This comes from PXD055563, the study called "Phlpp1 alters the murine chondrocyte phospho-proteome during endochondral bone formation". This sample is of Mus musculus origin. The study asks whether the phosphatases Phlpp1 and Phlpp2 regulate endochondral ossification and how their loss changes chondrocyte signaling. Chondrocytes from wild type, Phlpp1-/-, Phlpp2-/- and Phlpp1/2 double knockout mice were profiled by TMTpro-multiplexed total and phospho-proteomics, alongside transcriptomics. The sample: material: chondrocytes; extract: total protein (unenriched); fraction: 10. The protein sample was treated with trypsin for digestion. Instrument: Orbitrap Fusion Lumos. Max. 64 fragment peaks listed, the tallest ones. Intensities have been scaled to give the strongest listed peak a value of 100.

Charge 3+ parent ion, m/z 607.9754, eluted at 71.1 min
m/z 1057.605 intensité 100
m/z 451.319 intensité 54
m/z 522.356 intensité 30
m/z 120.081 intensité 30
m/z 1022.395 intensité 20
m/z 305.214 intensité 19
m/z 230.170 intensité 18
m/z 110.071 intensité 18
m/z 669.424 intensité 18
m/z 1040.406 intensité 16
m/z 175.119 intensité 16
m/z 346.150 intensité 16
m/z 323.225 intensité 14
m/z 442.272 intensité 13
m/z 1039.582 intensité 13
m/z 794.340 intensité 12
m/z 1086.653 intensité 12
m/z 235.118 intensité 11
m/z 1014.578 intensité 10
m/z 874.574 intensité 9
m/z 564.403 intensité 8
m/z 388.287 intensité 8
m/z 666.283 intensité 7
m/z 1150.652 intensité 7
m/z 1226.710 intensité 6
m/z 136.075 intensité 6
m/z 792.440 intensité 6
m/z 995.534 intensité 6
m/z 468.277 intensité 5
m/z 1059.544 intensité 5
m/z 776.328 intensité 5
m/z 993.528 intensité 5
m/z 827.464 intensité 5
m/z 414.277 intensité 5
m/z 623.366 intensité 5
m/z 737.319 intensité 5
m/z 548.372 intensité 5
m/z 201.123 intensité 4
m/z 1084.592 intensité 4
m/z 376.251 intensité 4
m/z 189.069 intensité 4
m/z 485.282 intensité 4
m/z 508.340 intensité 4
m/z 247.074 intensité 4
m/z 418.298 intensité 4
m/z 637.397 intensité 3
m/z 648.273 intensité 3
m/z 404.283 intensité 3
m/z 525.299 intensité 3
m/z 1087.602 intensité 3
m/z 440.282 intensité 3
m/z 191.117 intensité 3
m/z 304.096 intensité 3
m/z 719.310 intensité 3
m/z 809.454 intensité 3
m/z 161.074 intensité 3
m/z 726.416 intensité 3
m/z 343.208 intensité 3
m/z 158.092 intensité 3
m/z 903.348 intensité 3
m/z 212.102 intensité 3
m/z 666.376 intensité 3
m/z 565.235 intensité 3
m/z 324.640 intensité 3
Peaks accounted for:
* 110.071 = imm. H
* 120.081 = imm. F
* 235.118 = b2
* 304.096 = int(GMD)
* 305.214 = cleaved tag
* 324.640 = b6-H2O 2+
* 346.150 = b3-H2O
* 451.319 = y1
* 522.356 = y2
* 565.235 = b5
* 648.273 = b6-H2O
* 666.283 = b6
* 669.424 = y3
* 719.310 = b7-H2O
* 737.319 = b7
* 776.328 = b8-H2O
* 794.340 = b8
* 1022.395 = b10-H2O
* 1040.406 = b10
Plausible peptides:
- HPESNTAGMDIFAK(tmtpro) (prob. 0.99)
Modifications: a TMTpro tag on K14; Elemental formula: C73[13C]7H125N19[15N]2O25S; Bonds covered: 9 of 13; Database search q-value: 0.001; From protein: Chloride intracellular channel protein 4 (Clic4, Q9QYB1); Position in protein: 111-124; Order not shown by the fragments: H1-P2, E3-N5, M9-D10